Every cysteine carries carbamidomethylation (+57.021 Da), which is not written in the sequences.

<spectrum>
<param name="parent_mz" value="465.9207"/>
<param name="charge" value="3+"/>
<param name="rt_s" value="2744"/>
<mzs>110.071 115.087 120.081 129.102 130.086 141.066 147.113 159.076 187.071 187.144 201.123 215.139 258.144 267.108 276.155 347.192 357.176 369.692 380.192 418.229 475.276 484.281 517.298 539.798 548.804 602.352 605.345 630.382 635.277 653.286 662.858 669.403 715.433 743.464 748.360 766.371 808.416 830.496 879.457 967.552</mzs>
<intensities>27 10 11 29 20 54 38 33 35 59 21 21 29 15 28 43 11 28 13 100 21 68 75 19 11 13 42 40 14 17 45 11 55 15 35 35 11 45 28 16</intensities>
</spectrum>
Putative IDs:
1. ADLEHSLLVAAEK [99%]
Molecular formula: C61H102N16O21
Calculated mass: 1394.7405 Da
Precursor mass error: -0.2 ppm
Intensity explained: 77%
Bond coverage: 12 of 12
Organism: Homo sapiens
Fragment matches: imm. H 110.071, y(1)-H2O 129.102, y(1)-NH3 130.086, y(1) 147.113, a(2) 159.076, b(2) 187.071, SL internal 201.123, y(2)-H2O 258.144, EH internal 267.108, y(2) 276.155, y(3) 347.192, LEH internal 380.192, y(4) 418.229, y(9)-H2O(2+) 475.276, y(9)(2+) 484.281, y(5) 517.298, y(10)-H2O(2+) 539.798, y(10)(2+) 548.804, y(11)(2+) 605.345, y(6) 630.382, b(6)-H2O 635.277, b(6) 653.286, y(12)(2+) 662.858, y(7) 743.464, b(7)-H2O 748.360, b(7) 766.371, y(8) 830.496, b(8) 879.457, y(9) 967.552

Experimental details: Organism: Homo sapiens. Fragmentation was carried out by HCD.